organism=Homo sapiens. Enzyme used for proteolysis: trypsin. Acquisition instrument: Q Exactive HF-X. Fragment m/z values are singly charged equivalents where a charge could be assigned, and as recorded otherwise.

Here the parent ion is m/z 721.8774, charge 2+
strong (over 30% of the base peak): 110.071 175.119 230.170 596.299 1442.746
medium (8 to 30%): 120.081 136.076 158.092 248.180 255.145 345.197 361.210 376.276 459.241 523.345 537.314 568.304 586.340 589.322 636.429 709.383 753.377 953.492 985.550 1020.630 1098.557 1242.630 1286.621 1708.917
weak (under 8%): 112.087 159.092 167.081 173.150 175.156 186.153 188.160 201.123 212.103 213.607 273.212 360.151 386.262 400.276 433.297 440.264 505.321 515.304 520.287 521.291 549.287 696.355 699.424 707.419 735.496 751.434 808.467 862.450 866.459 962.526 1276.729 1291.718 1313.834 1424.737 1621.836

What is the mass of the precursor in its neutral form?
1441.740 Da, calculated as (m/z − 1.00728) × 2.

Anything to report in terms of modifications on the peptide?
Yes, modified as follows: a TMT 6/10/11-plex tag on the N-terminus.

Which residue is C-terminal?
R, arginine.

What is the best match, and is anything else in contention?
1. (tmt)-DGFFGLSISDR | 0.99

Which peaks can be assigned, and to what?
112.087 = imm R-NH3; 120.081 = imm F; 158.092 = y1-NH3; 175.119 = y1; 230.170 = whole tag; 345.197 = b1; 360.151 = y3-NH3; 521.291 = a3; 549.287 = b3; 696.355 = b4; 753.377 = b5; 866.459 = b6; 953.492 = b7; 1098.557 = y10; 1442.746 = precursor

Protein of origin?
Laminin subunit beta-2 (LAMB2, P55268), residues 454 to 464.

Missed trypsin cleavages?
None.

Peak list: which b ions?
b1, b3, b4, b5, b6 and b7.